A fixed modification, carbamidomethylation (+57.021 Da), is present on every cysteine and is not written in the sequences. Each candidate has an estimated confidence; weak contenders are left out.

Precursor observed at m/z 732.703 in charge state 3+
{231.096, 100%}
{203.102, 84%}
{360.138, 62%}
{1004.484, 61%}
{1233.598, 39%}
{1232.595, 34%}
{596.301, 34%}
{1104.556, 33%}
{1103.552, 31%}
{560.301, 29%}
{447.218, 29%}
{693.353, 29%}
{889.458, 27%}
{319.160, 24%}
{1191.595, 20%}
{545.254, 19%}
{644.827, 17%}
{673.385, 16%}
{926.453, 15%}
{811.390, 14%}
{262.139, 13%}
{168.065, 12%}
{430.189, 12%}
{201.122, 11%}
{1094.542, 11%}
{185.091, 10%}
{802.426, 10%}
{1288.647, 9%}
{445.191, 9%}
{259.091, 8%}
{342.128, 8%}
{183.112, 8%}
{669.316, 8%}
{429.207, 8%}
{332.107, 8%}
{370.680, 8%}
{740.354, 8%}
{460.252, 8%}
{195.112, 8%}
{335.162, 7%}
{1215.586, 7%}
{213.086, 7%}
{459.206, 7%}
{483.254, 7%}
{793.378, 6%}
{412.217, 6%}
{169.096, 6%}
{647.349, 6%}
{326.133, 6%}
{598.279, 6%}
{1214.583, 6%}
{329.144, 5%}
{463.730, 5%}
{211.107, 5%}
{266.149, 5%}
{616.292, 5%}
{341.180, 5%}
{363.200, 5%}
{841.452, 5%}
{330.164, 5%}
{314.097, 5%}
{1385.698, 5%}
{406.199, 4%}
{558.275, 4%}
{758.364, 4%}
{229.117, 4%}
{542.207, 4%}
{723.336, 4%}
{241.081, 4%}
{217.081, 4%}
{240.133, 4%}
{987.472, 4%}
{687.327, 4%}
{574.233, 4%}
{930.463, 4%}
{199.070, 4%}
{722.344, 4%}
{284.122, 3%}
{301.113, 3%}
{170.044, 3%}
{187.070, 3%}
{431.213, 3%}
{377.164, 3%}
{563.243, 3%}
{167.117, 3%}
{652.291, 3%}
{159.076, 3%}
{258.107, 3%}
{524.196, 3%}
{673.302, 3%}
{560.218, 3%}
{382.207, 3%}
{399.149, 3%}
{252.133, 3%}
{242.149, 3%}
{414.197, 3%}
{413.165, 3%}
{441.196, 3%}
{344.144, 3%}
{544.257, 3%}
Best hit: QEAPTAAAAPPPPAPAAAAPADDK [good, 95%]
Mods: none; Calculated mass: 2195.0859 Da; Bonds covered: 16 of 23; Protein match: Keratin, type I cytoskeletal 18-like (LOC115577206, A0A671WW90); Taxon: Sparus aurata; Neutral mass: 2195.087 Da; Order not fixed by the main ion series: Q1-E2, P4-A6, P13-A14, P15-A16, P20-A21, D23-K24
Fragment assignments: 262.139: y2; 377.164: y3; 545.254: y5; 616.292: y6; 687.327: y7; 758.364: y8; 926.453: y10; 463.730: y10(2+); 1094.542: y12; 1191.595: y13; 596.301: y13(2+); 1288.647: y14; 644.827: y14(2+); 1385.698: y15; 693.353: y15(2+); 258.107: b2; 329.144: b3; 598.279: b6; 669.316: b7; 740.354: b8; 811.390: b9; 360.138: y3-17; 430.189: y4-18; 335.162: y7-18(2+); 370.680: y8-18(2+); 406.199: y9-18(2+); 241.081: b2-17; 652.291: b7-17; 722.344: b8-18; 793.378: b9-18; 240.133: internal-AAP; 266.149: internal-APP; 284.122: internal-PAD; 341.180: internal-APTA; 363.200: internal-APPP; 382.207: internal-PAAAA; 399.149: internal-PADD; 412.217: internal-PTAAA; 460.252: internal-PPPPA; 483.254: internal-PTAAAA
Another precursor seems to contribute: TEEVDSEIIQGDK/2 at m/z 731.85, with 231.096: b2; 319.160: y3; 447.218: y4; 459.206: b4; 560.301: y5; 574.233: b5; 673.385: y6; 802.426: y7; 889.458: y8; 1004.484: y9; 1103.552: y10; 1232.595: y11

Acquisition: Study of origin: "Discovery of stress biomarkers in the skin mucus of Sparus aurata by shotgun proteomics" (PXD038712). This sample is of Sparus aurata origin. The sample: material: skin mucus; treatment: repeated net-handling. Digest: trypsin. MS instrument: Q Exactive.